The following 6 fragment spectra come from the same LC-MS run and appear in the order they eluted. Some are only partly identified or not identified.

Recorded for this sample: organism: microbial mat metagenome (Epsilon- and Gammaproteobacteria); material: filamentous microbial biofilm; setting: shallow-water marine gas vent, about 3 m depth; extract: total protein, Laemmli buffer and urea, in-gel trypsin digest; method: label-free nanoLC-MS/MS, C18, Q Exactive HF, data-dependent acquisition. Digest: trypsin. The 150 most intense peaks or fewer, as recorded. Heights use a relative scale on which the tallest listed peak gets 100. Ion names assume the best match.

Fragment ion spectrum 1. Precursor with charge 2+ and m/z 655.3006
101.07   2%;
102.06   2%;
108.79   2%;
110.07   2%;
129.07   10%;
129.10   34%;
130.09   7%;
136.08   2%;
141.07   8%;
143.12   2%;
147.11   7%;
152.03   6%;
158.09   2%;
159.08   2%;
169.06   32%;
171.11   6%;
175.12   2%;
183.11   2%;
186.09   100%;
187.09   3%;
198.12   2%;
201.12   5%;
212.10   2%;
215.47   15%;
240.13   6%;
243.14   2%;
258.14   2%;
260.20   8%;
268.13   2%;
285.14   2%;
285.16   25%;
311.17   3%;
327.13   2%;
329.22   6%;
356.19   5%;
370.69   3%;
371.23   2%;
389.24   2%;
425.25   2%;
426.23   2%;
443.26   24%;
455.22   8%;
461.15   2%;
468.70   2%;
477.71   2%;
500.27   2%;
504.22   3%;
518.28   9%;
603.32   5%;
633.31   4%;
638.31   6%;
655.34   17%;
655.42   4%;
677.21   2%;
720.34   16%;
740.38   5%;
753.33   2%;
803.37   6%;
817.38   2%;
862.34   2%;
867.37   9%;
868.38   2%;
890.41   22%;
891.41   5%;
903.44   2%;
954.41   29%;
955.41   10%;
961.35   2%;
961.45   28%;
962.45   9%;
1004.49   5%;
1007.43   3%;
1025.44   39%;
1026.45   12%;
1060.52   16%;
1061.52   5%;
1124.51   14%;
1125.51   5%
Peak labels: no ion series assigned
Possible identities: no reliable match
Neutral mass: 1308.587 Da

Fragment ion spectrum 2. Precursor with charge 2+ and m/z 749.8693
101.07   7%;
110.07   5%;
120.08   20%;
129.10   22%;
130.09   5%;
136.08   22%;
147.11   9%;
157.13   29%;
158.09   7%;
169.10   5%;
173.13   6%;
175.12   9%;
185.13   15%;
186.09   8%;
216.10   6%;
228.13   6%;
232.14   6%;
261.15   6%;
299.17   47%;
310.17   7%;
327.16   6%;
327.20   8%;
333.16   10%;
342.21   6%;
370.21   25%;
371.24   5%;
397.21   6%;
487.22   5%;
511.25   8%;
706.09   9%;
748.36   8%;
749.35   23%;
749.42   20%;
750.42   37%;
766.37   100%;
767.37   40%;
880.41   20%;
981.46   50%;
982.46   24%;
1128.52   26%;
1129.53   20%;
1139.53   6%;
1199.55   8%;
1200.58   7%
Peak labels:
- y1 +K, 147.11
- y2 +Y, 310.17
- y3 +S, 397.21
- y4 +N, 511.25
- y7 +PGT, 766.37
- y8 +N, 880.41
- y9 +T, 981.46
- y10 +F, 1128.52
- y11 +A, 1199.55
- b2 +AL, 185.13
- b3 +N, 299.17
- b4 +A, 370.21
- y1-H2O, 129.10
- y1-NH3, 130.09
- a2, 157.13
- a4, 342.21
- int. NA-CO, 158.09
- int. NA, 186.09
- int. TN, 216.10
- int. LN, 228.13
- int. NAF, 333.16
- imm. F, 120.08
- imm. Y, 136.08
- y7 M+1, 767.37
- y9 M+1, 982.46
- y10 M+1, 1129.53
Possible identities: {"ALNAFTNPGTNSYK via the M+1 peak": 0.99}
Bonds covered: 10 of 13
Neutral mass: 1497.724 Da (M+1 peak)
Residues the ladder does not order: A1-L2, P8-T10

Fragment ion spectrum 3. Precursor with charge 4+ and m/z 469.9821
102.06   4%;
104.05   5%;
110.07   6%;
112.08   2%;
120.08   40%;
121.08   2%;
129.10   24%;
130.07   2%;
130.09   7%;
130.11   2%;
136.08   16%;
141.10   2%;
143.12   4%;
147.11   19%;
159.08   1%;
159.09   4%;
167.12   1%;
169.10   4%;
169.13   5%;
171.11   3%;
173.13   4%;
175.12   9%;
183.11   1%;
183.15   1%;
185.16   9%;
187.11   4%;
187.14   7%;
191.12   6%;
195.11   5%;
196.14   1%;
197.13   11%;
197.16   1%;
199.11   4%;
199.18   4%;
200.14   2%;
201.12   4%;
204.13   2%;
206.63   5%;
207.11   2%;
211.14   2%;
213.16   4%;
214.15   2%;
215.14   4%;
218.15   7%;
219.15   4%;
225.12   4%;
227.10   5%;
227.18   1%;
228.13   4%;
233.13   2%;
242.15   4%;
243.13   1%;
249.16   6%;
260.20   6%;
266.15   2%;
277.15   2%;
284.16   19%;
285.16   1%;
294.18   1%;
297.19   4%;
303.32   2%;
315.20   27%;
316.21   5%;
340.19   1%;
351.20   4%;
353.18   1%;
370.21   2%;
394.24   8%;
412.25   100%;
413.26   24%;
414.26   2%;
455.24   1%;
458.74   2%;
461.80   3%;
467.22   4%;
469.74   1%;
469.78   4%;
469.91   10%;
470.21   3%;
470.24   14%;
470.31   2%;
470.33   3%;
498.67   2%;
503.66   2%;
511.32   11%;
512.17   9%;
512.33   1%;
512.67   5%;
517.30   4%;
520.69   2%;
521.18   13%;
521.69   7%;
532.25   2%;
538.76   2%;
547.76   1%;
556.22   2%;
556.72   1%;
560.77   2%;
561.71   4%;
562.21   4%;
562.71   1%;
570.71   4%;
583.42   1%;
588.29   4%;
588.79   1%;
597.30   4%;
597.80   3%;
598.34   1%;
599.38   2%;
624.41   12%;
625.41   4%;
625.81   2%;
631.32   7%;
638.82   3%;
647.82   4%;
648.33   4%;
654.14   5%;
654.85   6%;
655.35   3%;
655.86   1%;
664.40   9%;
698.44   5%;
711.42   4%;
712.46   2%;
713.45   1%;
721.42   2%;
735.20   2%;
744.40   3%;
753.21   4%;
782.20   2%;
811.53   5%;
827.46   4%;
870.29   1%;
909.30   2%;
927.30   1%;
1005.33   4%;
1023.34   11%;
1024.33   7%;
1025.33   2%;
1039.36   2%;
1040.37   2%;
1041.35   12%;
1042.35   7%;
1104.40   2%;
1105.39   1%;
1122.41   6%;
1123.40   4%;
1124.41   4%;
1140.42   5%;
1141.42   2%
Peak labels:
- y1 +K, 147.11
- y2 +A, 218.15
- y3 +P, 315.20
- y4 +P, 412.25
- y4^2+, 206.63
- y5 +V, 511.32
- y6 +I, 624.41
- b2 +QL, 242.15
- b7, 870.29
- b8 +G, 927.30
- b9 +N, 1041.35
- b10 +V, 1140.42
- y1-H2O, 129.10
- y1-NH3, 130.09
- y2-H2O, 200.14
- y2-NH3, 201.12
- y3-H2O, 297.19
- y4-H2O, 394.24
- b2-NH3, 225.12
- b8-H2O, 909.30
- b9-H2O, 1023.34
- b9-NH3, 1024.33
- b10-H2O, 1122.41
- a2, 214.15
- int. PPA, 266.15
- int. VPP, 294.18
- int. LD(na)NM(ox), 512.17
- imm. M, 104.05
- y1-H2O M+1, 130.11
- y3 M+1, 316.21
- y4 M+1, 413.26
- y4 M+2, 414.26
- y5 M+1, 512.33
- y6 M+1, 625.41
- b9-NH3 M+1, 1025.33
- b9 M+1, 1042.35
- b10 M+1, 1141.42
Possible identities: {"QLDNM(ox)DDGNVIIVPPAK, carrying a sodium ion in place of a proton (+21.982 Da) at an undetermined site": 0.90}
Neutral mass: 1875.899 Da

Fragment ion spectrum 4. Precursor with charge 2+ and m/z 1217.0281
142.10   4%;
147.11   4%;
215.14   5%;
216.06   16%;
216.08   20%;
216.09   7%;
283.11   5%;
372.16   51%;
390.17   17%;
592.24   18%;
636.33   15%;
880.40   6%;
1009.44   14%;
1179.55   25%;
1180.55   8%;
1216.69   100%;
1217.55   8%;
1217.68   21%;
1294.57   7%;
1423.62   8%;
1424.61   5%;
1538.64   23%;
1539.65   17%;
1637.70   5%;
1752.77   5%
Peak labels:
- y1 +K, 147.11
- y5, 636.33
- y7 +ED, 880.40
- y10 +GLE, 1179.55
- y11 +D, 1294.57
- y13 +DE, 1538.64
- y14 +V, 1637.70
- b3 +EIM(ox), 390.17
- b9, 1009.44
- b3-H2O, 372.16
- b5-H2O, 592.24
- a2, 215.14
- y10 M+1, 1180.55
- y13 M+1, 1539.65
Possible identities: {"EIM(ox)YGANVDEDGLEEDNEFVK via the M+1 peak": 0.99}
Bonds covered: 9 of 20
Neutral mass: 2432.042 Da (M+1 peak)
Residues the ladder does not order: E1-M3, Y4-N7, G12-E14, E15-D16, N17-V20

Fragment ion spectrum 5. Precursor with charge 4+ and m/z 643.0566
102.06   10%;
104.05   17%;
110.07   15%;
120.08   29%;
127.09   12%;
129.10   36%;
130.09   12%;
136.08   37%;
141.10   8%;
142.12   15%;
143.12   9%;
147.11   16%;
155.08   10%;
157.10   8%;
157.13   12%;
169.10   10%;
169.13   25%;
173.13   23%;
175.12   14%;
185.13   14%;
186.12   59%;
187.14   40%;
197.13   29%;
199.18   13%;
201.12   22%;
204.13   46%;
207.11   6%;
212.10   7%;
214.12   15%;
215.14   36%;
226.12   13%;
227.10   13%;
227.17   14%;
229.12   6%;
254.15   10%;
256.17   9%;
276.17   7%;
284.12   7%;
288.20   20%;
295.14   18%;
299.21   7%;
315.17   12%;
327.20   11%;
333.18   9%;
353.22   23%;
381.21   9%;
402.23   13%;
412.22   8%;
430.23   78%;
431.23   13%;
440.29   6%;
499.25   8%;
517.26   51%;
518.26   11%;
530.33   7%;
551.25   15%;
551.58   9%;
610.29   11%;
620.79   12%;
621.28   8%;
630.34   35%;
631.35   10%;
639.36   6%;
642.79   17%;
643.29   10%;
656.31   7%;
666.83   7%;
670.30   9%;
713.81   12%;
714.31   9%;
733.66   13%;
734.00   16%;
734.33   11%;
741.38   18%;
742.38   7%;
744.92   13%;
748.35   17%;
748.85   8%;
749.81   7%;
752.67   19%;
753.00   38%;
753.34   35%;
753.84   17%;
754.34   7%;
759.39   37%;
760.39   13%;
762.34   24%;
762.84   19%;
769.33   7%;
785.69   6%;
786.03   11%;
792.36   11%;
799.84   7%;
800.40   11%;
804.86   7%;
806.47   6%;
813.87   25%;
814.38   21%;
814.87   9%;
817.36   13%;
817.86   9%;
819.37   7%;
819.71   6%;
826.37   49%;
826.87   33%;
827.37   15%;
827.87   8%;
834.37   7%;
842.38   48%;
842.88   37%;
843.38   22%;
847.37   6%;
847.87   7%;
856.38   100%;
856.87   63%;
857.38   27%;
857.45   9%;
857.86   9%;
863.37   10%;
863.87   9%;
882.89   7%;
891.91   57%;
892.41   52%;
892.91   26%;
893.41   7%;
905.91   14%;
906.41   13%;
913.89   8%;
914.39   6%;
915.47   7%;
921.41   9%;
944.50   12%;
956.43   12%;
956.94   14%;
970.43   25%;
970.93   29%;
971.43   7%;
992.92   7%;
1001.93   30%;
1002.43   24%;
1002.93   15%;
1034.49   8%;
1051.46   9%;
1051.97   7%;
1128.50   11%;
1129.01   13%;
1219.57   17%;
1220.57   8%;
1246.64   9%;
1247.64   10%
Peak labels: no ion series assigned
Possible identities: unassigned
Neutral mass: 2568.197 Da

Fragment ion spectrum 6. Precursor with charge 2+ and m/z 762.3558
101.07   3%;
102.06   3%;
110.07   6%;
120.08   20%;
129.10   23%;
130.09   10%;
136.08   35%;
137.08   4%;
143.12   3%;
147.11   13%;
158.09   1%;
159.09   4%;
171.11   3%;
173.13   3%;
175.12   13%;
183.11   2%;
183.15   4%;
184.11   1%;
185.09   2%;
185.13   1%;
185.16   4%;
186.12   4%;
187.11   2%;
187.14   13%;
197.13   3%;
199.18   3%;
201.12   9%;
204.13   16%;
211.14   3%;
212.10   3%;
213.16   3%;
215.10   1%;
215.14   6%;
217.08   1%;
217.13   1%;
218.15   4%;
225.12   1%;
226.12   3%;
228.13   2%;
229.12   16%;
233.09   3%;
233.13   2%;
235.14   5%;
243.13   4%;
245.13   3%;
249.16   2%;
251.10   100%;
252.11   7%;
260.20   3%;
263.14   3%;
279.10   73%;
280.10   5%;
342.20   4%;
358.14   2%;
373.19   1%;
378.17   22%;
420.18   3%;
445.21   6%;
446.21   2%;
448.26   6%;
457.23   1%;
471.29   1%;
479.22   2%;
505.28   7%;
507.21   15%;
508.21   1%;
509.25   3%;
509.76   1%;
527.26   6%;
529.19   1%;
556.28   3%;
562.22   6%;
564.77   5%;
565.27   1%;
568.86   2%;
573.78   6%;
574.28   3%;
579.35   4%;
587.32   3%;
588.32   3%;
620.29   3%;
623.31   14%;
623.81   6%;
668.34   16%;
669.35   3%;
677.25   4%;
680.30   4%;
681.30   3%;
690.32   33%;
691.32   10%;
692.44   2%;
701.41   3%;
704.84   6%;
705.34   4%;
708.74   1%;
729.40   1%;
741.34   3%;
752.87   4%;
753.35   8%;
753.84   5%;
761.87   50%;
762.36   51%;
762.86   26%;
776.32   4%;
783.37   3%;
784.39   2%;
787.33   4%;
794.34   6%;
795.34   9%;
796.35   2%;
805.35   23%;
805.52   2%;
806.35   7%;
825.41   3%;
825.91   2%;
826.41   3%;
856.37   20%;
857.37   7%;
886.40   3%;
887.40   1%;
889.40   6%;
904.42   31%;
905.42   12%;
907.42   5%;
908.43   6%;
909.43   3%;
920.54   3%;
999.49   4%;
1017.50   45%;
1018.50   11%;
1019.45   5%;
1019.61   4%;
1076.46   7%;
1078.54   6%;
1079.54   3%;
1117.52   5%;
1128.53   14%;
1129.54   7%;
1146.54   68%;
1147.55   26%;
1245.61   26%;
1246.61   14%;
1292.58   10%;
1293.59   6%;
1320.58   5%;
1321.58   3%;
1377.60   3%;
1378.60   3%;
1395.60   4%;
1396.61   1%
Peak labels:
- y1 +K, 147.11
- y2 +G, 204.13
- y4 +PF, 448.26
- y5 +G, 505.28
- y6 +Y, 668.34
- y7 +D(na), 805.35
- y8 +V, 904.42
- y9 +L, 1017.50
- y9^2+, 509.25
- y10 +E, 1146.54
- y10^2+, 573.78
- y11 +V, 1245.61
- y11^2+, 623.31
- y12^2+ +Y, 704.84
- b2 +DY, 279.10
- b3 +V, 378.17
- b4 +E, 507.21
- b5 +L, 620.29
- b7 +VD(na), 856.37
- b9 +YG, 1076.46
- b11 +PF, 1320.58
- b12 +G, 1377.60
- y1-H2O, 129.10
- y1-NH3, 130.09
- y2-H2O, 186.12
- y2-NH3, 187.11
- y7-H2O, 787.33
- y8-H2O, 886.40
- y9-H2O, 999.49
- y10-H2O, 1128.53
- y10-H2O^2+, 564.77
- a2, 251.10
- a4, 479.22
- a11, 1292.58
- parent-H2O^2+, 753.35
- parent^2+, 762.36
- int. LV-CO, 185.16
- int. VE-CO, 201.12
- int. LV, 213.16
- int. EL-CO, 215.14
- int. PF-CO, 217.13
- int. EL-H2O, 225.12
- int. VE, 229.12
- int. YV-CO, 235.14
- int. EL, 243.13
- int. PF, 245.13
- int. YV, 263.14
- int. VEL, 342.20
- imm. E, 102.06
- imm. F, 120.08
- imm. Y, 136.08
- imm. Y M+1, 137.08
- a2 M+1, 252.11
- b2 M+1, 280.10
- b4 M+1, 508.21
- y9^2+ M+1, 509.76
- y10-H2O^2+ M+1, 565.27
- y10^2+ M+1, 574.28
- y11^2+ M+1, 623.81
- y12^2+ M+1, 705.34
- parent-H2O^2+ M+1, 753.84
- parent^2+ M+1, 762.86
- y7 M+1, 806.35
- b7 M+1, 857.37
- y8-H2O M+1, 887.40
- y8 M+1, 905.42
- y9 M+1, 1018.50
- y10-H2O M+1, 1129.54
- y10 M+1, 1147.55
- y11 M+1, 1246.61
- a11 M+1, 1293.59
- b11 M+1, 1321.58
- b12 M+1, 1378.60
Possible identities: {"DYVELVDYGPFGK and a sodium ion in place of a proton (+21.982 Da), position not fixed by the fragments": 0.90}
Neutral mass: 1522.697 Da